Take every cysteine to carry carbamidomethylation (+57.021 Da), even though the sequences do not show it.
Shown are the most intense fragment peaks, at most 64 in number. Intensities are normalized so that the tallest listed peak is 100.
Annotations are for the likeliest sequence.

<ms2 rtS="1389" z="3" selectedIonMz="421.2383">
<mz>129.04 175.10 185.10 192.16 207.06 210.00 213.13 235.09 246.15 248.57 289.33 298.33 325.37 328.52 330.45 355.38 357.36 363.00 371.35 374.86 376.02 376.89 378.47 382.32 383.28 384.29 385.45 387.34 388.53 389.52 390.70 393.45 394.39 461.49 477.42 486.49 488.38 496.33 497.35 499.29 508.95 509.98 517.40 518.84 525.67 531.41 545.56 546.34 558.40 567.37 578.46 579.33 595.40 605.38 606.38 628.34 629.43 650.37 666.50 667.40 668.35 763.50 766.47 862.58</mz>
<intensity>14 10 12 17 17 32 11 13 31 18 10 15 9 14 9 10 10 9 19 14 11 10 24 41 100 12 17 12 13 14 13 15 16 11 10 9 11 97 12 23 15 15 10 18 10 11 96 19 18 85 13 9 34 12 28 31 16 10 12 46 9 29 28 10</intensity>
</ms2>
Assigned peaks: 175.10 y1+ +R, 246.15 y2+ +A, 383.28 y3+ +H, 192.16 y3++, 496.33 y4+ +L, 595.40 y5+ +V, 666.50 y6+ +A, 763.50 y7+ +P, 382.32 y7++, 461.49 y9++ +GT, 518.84 y10++ +D, 567.37 y11++ +P, 499.29 b5+, 667.40 b7+ +PA, 766.47 b8+ +V, 508.95 b10++ +LH, 374.86 b8-H2O++, 384.29 y3+ isotope, 497.35 y4+ isotope, 668.35 b7+ isotope
Likeliest peptide: KPDGTPAVLHAR (confidence 99%)
Mods: none
Chemical formula: C55H92N18O16
Precursor mass error: -0.6 ppm

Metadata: Protein cleavage by trypsin. Low-resolution MS/MS; allow 0.5 m/z on fragment masses.